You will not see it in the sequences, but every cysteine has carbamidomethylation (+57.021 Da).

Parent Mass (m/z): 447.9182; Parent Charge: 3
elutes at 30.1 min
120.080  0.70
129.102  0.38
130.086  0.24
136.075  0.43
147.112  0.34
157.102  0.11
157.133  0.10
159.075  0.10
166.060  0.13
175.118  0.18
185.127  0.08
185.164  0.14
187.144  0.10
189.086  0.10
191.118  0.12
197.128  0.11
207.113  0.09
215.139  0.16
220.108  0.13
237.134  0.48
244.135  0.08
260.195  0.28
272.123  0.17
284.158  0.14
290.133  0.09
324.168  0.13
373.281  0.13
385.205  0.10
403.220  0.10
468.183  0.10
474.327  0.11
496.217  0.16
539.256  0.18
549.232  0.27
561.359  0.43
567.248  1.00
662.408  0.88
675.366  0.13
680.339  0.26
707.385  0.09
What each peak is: y1 = 147.112, y2 = 260.195, y3 = 373.281, y3++ = 187.144, y4 = 474.327, y5 = 561.359, y6 = 662.408, b2 = 237.134, b3 = 324.168, b5 = 496.217, b6 = 567.248, b7 = 680.339, y1-H2O = 129.102, y1-NH3 = 130.086, b6-H2O = 549.232, a6 = 539.256, int. AI-CO = 157.133, int. AI = 185.127, int. TS = 189.086, int. IT-H2O = 197.128, int. IT = 215.139, int. TST-H2O = 272.123, int. TST = 290.133, int. ITST = 403.220
Interpretation: VHSN[+0.9840]GAITSTILK, 0.95
PTMs: deamidation on N4
Precursor error: +2.1 ppm
Intensity explained: 69%
Bonds covered: 10 of 12
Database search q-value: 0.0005
Protein match: Protein tfg-1 (tfg-1, Q9U1W1)
Residues: 2-14
Protein's organism: Caenorhabditis elegans
Measured neutral mass: 1340.733 Da
Residues whose order the peaks leave open: V1-H2, N4-G5

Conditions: The biological source of the sample is Caenorhabditis elegans. Recorded for this sample: material: embryos; treatment: heat stress (26 °C); extract: GFP-Trap immunoprecipitation. Enzyme: trypsin. The instrument was Orbitrap Exploris 480, and the fragmentation method was HCD.